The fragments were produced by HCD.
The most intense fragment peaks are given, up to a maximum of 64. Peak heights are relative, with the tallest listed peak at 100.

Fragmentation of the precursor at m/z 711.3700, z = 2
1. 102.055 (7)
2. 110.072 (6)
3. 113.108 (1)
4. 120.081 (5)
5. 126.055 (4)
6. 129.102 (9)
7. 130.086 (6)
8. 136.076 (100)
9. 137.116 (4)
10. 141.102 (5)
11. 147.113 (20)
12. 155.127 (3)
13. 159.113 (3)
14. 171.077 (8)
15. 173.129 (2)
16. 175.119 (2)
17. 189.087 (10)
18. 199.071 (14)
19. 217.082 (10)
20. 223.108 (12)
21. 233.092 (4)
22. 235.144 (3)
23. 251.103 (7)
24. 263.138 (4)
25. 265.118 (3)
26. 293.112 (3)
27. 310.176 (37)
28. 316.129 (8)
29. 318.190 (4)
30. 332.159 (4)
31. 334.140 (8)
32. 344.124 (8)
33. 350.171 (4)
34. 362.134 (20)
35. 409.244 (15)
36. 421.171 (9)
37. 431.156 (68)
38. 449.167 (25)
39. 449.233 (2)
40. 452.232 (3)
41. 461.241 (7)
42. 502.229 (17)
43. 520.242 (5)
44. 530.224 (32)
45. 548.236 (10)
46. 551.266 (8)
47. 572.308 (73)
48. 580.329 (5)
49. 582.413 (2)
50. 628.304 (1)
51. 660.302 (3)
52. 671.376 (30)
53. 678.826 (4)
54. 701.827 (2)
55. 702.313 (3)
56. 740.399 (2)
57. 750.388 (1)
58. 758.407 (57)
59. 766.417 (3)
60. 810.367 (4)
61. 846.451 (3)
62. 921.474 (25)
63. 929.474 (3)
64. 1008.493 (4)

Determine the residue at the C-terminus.
Residue: lysine (K).

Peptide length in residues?
11 residues.

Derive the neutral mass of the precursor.
The neutral mass is 1420.725 Da, from (m/z − 1.00728) × 2.

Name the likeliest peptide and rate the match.
RKESYSVYVYK - 0.90

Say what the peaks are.
imm. E at 102.055 | y1-H2O at 129.102 | y1-NH3 at 130.086 | imm. Y at 136.076 | y1 at 147.113 | int. ES-CO at 189.087 | int. ES-H2O at 199.071 | int. ES at 217.082 | int. SY-CO at 223.108 | int. SY-H2O at 233.092 | int. VY-CO at 235.144 | int. SY at 251.103 | int. VY at 263.138 | y2 at 310.176 | int. YSV-H2O at 332.159 | int. YSV at 350.171 | y3 at 409.244 | y7-H2O++ at 452.232 | y7++ at 461.241 | y4 at 572.308 | y5 at 671.376 | y6-H2O at 740.399 | y6 at 758.407 | y7 at 921.474

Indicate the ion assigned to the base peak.
The peak at m/z 136.076 is imm. Y: the immonium ion of tyrosine.

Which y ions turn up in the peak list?
y1, y2, y3, y4, y5, y6 and y7.